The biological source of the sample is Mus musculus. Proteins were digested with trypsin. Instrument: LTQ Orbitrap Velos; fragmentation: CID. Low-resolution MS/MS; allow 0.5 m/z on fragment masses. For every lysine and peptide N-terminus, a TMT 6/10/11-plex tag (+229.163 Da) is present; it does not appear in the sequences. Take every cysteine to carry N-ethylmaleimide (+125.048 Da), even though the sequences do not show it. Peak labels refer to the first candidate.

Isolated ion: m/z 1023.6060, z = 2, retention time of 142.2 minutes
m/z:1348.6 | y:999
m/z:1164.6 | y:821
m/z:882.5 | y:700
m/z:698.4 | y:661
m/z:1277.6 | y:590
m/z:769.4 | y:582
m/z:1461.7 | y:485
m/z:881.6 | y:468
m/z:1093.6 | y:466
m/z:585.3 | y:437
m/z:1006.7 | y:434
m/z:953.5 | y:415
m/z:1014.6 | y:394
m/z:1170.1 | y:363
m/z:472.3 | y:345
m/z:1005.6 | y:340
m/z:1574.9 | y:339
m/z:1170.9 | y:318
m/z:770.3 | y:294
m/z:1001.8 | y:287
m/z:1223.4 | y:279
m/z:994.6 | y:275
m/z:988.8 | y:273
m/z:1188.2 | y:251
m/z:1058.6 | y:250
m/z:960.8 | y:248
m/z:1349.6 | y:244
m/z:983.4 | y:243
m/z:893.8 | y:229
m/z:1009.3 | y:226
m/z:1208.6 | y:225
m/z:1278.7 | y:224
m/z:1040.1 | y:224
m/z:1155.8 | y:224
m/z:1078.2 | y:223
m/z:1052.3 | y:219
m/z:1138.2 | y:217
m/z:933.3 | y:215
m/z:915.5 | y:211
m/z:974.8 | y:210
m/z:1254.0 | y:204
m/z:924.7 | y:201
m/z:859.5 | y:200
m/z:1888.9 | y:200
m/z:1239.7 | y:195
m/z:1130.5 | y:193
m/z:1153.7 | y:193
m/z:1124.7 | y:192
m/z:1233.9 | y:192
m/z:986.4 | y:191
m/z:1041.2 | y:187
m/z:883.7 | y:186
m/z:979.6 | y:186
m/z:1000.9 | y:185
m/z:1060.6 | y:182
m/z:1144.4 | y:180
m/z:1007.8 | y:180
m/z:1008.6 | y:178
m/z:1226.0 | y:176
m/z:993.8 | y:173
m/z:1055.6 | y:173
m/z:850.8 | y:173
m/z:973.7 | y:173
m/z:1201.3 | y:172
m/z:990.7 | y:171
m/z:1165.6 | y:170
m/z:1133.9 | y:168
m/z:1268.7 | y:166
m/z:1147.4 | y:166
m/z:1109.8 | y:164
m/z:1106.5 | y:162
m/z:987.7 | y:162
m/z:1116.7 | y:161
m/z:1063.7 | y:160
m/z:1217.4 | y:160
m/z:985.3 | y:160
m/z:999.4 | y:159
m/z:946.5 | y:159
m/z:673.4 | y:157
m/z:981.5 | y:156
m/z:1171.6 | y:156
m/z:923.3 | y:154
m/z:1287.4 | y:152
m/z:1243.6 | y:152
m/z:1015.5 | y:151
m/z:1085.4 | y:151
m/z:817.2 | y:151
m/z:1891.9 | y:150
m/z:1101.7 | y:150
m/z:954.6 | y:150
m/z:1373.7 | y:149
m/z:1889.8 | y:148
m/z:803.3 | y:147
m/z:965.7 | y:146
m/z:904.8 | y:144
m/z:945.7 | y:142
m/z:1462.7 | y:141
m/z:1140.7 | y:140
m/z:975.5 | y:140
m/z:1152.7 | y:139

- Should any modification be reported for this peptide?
  Modifications to report: none.

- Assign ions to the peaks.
  673.4 y6, 1006.7 y9, 1093.6 y10, 1164.6 y11, 1277.6 y12, 1348.6 y13, 1461.7 y14, 1574.9 y15, 472.3 b2, 585.3 b3, 698.4 b4, 769.4 b5, 882.5 b6, 953.5 b7, 1373.7 b11, 803.3 y7-NH3, 1208.6 b10-H2O, 1014.6 prec-H2O^2, 770.3 b5+i, 883.7 b6+i, 954.6 b7+i, 1007.8 y9+i, 1165.6 y11+i, 1278.7 y12+i, 1349.6 y13+i, 1462.7 y14+i

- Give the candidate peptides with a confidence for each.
    NQLLAIASSVFVASQLR [high, 99%]

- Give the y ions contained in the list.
  y6, y9, y10, y11, y12, y13, y14 and y15.

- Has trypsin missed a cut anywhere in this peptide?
  No, none.